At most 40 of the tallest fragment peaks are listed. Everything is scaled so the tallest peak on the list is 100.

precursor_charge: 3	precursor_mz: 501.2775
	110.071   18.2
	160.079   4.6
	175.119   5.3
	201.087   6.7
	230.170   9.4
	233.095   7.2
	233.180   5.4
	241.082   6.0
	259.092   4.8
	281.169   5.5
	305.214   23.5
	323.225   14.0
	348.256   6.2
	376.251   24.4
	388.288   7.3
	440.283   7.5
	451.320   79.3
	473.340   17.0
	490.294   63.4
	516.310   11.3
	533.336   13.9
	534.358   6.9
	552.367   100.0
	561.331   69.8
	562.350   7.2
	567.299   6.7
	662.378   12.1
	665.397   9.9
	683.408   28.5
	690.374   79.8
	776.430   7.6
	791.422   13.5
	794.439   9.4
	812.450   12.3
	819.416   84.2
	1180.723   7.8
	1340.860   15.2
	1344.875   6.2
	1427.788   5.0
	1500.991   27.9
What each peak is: 451.320: y1 +K[TMTpro], 552.367: y2 +T, 683.408: y3 +M, 812.450: y4 +E, 376.251: b1 +[TMTpro]-A, 490.294: b2 +N, 561.331: b3 +A, 690.374: b4 +E, 819.416: b5 +E, 534.358: y2-H2O, 665.397: y3-H2O, 794.439: y4-H2O, 348.256: a1, 533.336: a3, 662.378: a4, 791.422: a5, 201.087: int(AE), 233.095: int(MT), 241.082: int(EE-H2O), 259.092: int(EE), 305.214: tag ion
Best candidate: [TMTpro]-ANAEEMTK[TMTpro]
Estimated probability: 99%
Elemental formula: C51[13C]14H110N12[15N]4O21S
Calculated mass: 1500.8103 Da
Error: +0.2 ppm
Backbone bonds with an ion: 7 of 7
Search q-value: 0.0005
Precursor neutral mass: 1500.811 Da
Residues the ladder does not order: none

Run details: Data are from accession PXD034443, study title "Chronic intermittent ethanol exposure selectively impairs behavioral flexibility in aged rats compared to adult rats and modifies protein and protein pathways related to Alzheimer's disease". The sample comes from Rattus norvegicus. Recorded for this sample: material: hippocampus; time: aged (70 weeks old at start); tmt mix: ethanol gavage and water gavage rats; fraction: 19. The proteins underwent trypsin digestion. Acquired on Q Exactive HF.